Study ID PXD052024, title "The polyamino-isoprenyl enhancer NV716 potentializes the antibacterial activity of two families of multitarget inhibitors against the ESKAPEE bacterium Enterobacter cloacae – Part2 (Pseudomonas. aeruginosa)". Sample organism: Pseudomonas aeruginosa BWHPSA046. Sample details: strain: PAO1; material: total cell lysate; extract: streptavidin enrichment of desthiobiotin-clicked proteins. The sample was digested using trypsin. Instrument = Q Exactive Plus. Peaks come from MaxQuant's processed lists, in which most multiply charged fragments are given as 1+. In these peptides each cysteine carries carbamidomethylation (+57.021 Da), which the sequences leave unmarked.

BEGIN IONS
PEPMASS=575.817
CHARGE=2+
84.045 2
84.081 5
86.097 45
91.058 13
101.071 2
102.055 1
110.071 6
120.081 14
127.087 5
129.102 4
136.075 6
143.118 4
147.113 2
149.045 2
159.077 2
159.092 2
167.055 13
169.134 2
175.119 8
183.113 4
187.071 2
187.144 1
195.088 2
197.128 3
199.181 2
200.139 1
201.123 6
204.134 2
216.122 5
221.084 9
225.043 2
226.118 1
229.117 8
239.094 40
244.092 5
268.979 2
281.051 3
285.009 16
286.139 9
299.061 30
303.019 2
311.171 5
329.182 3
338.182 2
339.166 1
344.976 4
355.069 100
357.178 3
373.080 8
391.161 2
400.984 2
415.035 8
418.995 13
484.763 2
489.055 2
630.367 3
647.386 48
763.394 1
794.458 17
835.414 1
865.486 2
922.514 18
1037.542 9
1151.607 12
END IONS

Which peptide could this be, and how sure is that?
1) LDGAFPVLYR (prob. 99%)

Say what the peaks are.
86.097 = Imm-L/I, 120.081 = Imm-F, 136.075 = Imm-Y, 175.119 = y1, 201.123 = a2, 229.117 = b2, 244.092 = internal DGA, 286.139 = b3, 329.182 = a4, 338.182 = y2, 339.166 = b4-H2O, 357.178 = b4, 391.161 = internal DGAF, 630.367 = y5-NH3, 647.386 = y5, 794.458 = y6, 865.486 = y7, 922.514 = y8, 1037.542 = y9

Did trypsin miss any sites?
There are none.

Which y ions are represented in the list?
y1, y2, y5, y6, y7, y8 and y9.

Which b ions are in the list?
b2, b3 and b4.